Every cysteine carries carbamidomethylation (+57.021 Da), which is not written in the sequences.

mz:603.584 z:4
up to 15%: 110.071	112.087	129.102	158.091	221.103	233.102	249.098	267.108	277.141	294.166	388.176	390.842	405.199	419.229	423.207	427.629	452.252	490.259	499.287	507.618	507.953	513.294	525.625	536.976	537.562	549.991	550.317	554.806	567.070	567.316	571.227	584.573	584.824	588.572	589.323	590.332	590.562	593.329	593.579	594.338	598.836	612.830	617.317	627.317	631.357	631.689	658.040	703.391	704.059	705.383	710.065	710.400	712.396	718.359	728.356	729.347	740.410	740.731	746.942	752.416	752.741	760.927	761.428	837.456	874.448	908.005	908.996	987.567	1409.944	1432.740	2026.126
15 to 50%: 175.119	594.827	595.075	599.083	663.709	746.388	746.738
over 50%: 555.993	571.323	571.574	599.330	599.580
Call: EHRPPEKPPRPPRPLHLSDR
ID confidence: very high
Chemical formula: C106H171N37O28
Calculated monoisotopic mass: 2410.3094 Da
Explained intensity: 68%
From protein: Early estrogen-induced gene 1 protein (EEIG1, Q5T9C2)
Species: Homo sapiens
Neutral mass: 2410.307 Da
Matched peaks: 175.119 = y1, 490.259 = y4, 627.317 = y5, 740.410 = y6, 837.456 = y7, 419.229 = y7(2+), 594.338 = y10(2+), 513.294 = y13(3+), 555.993 = y14(3+), 631.357 = y16(3+), 663.709 = y17(3+), 761.428 = y19(3+), 571.323 = y19(4+), 267.108 = b2, 423.207 = b3, 617.317 = b5, 874.448 = b7, 612.830 = b10(2+), 525.625 = b13(3+), 158.091 = y1-NH3, 712.396 = y12-NH3(2+), 760.927 = y13-NH3(2+), 249.098 = b2-H2O, 405.199 = b3-H2O, 728.356 = b6-H2O, 589.323 = a5, 599.083 = parent-H2O(4+), 599.330 = parent-NH3(4+), 452.252 = internal PPEK, 110.071 = imm. H, 112.087 = imm. R-NH3, 571.574 = y19(4+) isotope, 599.580 = parent-NH3(4+) isotope

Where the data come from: Sample: Homo sapiens. enzyme=trypsin. The technique used to fragment the peptides was HCD.